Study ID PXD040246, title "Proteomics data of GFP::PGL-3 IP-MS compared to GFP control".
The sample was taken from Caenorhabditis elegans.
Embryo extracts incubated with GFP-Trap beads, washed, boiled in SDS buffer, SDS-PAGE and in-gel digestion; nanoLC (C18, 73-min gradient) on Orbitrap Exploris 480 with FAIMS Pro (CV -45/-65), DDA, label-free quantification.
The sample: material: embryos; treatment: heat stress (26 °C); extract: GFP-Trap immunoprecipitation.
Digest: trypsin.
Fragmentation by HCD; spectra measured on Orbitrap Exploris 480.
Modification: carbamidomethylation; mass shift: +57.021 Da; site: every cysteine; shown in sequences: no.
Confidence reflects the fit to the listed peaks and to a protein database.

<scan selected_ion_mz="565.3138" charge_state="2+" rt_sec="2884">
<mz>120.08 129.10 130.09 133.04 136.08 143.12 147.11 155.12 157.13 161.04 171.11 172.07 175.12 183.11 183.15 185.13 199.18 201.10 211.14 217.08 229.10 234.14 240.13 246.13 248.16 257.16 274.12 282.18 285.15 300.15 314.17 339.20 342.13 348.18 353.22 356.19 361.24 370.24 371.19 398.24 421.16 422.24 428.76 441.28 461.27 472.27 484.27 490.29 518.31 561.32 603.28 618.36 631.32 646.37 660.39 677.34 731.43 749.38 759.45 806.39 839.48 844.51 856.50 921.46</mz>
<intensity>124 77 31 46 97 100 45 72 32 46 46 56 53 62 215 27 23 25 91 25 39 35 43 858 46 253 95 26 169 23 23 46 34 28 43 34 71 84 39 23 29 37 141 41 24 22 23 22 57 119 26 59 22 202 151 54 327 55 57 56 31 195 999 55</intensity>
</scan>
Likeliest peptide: CIPIQMVIR (firm, 99%)
PTMs: only the fixed ones
Formula: C49H88N14O12S2
Theoretical neutral mass: 1128.6148 Da
Precursor mass error: -1.5 ppm
Matched intensity: 49%
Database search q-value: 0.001
From protein: Dot/Icm T4SS effector (CELE_R05H10.3, G5EDL4)
Position in protein: 57-65
Organism: Caenorhabditis elegans
Residues the ladder does not order: C1-I2, M6-I8
Explained peaks: 133.04 [a(1)] | 175.12 [y(1)] | 183.15 [internal IP-CO] | 211.14 [internal IP] | 246.13 [a(2)] | 274.12 [b(2)] | 339.20 [internal PIQ] | 370.24 [y(3)-NH3] | 428.76 [y(7)++] | 518.31 [y(4)] | 646.37 [y(5)] | 759.45 [y(6)] | 839.48 [y(7)-NH3] | 856.50 [y(7)]